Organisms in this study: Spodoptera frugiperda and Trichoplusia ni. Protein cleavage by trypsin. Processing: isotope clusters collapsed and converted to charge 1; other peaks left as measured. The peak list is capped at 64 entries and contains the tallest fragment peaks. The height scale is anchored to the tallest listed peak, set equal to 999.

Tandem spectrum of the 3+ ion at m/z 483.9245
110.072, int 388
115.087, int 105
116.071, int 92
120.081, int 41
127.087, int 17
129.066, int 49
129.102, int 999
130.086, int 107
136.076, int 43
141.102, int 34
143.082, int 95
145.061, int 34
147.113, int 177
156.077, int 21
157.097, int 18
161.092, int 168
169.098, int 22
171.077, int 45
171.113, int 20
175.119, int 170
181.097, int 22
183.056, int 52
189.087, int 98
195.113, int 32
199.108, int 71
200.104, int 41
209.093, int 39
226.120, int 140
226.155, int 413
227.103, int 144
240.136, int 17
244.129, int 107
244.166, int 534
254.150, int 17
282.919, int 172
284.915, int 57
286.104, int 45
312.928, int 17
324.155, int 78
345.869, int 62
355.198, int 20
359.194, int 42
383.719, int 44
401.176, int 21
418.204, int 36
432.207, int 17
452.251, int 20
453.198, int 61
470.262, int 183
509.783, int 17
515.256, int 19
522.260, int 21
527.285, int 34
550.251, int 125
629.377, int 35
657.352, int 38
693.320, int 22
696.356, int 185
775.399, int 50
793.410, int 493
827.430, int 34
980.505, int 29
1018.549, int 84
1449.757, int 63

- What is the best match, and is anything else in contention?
  TSDKPKPPEPEPK (prob. 0.99)

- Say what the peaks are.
  129.10 y1-18
130.09 y1-17
147.11 y1
161.09 a2
171.08 b2-18
189.09 b2
226.16 y2-18
244.17 y2
286.10 b3-18
324.16 internal PPE
355.20 y3-18
432.21 b4
452.25 y4-18
453.20 internal PEPE
470.26 y4
509.78 y9^2
550.25 internal PPEPE
657.35 b6
696.36 y6
775.40 y7-18
793.41 y7
980.51 b9
1018.55 y9
1449.76 precursor

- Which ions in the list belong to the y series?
  y1, y2, y4, y6, y7 and y9.

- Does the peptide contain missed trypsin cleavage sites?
  None.